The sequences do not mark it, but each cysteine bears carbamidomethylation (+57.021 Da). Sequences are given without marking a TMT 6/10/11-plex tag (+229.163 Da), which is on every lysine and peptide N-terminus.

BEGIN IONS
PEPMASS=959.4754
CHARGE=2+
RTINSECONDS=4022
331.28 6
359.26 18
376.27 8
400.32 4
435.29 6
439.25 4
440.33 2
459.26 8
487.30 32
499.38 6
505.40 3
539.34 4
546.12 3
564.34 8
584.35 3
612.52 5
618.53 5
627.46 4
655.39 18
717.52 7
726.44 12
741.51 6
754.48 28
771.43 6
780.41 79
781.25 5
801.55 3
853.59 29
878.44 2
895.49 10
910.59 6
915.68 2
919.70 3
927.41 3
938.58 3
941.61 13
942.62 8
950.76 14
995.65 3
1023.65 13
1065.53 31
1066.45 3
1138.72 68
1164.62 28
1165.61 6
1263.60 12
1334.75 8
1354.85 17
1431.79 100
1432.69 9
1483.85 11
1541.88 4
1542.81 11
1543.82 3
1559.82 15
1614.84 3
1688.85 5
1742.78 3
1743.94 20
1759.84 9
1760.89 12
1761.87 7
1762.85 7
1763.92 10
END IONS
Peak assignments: y3 = 435.29, y4 = 564.34, y6 = 780.41, y7 = 895.49, y9 = 1065.53, y10 = 1164.62, y11 = 1263.60, y12 = 1334.75, y13 = 1431.79, y14 = 1559.82, b1 = 359.26, b2 = 487.30, b3 = 584.35, b4 = 655.39, b5 = 754.48, b6 = 853.59, b7 = 910.59, b8 = 1023.65, b9 = 1138.72, b11 = 1354.85, b12 = 1483.85, b13 = 1614.84, b14 = 1743.94, y7-NH3 = 878.44, y7-H2O²⁺ = 439.25, y14-H2O = 1541.88, y14-NH3 = 1542.81, y14-H2O²⁺ = 771.43, a1 = 331.28, a2 = 459.26, a4 = 627.46, a5 = 726.44, a8 = 995.65, precursor-H2O²⁺ = 950.76, y6 M+1 = 781.25, y9 M+1 = 1066.45, y10 M+1 = 1165.61, y13 M+1 = 1432.69, y14-NH3 M+1 = 1543.82
Peptide: EQPAVVGLDSEEMER
Probability: 99%
Next best: -
Protein match: mRNA-decapping enzyme 1A (DCP1A, Q9NPI6)
Protein positions: 230-244
Neutral mass: 1916.936 Da
Order taken from the database: S10-E11

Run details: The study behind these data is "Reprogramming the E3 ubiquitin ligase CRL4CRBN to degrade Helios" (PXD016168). Organism(s): Homo sapiens. Experimental condition: run type: fraction series; strain: Jurkat; material: cells; health: T-cell acute lymphoblastic leukemia cell line; time: 4 hours; tmt channels: vehicle (DMSO) x3, ALV1 1 µM, ALV2 1 µM; fraction: 11. The peptides result from digestion with trypsin. Instrument: Orbitrap Fusion Lumos (fragmentation by CID). Fragment masses are of low resolution, good to about 0.5 m/z.